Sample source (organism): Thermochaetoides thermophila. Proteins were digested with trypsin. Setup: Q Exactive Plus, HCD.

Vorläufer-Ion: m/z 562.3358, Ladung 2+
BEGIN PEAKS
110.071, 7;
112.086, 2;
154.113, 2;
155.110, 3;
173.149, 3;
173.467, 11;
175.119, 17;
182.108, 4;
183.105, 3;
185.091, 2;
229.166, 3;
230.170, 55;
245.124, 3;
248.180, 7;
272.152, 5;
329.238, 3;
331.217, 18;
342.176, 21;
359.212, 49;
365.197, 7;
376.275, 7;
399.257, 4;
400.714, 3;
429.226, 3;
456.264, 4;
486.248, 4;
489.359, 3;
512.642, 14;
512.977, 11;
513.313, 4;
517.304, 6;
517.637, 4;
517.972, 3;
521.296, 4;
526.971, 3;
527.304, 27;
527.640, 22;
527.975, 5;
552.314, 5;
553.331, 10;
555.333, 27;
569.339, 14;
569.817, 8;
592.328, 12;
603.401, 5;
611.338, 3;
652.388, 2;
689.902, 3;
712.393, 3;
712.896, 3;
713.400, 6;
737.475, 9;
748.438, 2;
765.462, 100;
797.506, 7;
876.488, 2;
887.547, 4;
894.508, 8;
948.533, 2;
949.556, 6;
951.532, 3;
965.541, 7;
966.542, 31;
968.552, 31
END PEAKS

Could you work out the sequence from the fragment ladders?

The precursor is at m/z 562.3358, its charge is 2+, and its neutral mass is 1122.657 Da.

b ions: N-terminus first, starting mass one proton (1.007):
b1 359.212: +358.205 = E with the terminal +229.16
b2 456.264: +97.052 = P
b3 555.333: +99.069 = V
b4 652.388: +97.055 = P
b5 765.462: +113.074 = L/I
b7 949.556: +184.094 = a mass that would fit P + S
Delta (MH+ - H2O - last b): 156.10 = R

Partial sequence: (tmt)-EPVPL[184.094]R. Any L could be I.

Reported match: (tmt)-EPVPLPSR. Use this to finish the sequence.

Gap 184.094 -> PS (184.085)
Calculated mass 1122.660 Da; observed 1122.657 Da.

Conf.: 0.99
Labelled peaks: 112.086 immonium R-NH3; 175.119 y1; 185.091 internal PS; 230.170 intact tag; 245.124 y2-NH3; 331.217 a1; 342.176 y3-NH3; 359.212 b1; 456.264 b2; 552.314 y5-NH3; 553.331 prec-H2O(2+); 555.333 b3; 569.339 y5; 652.388 b4; 737.475 a5; 748.438 y7-NH3; 765.462 b5; 949.556 b7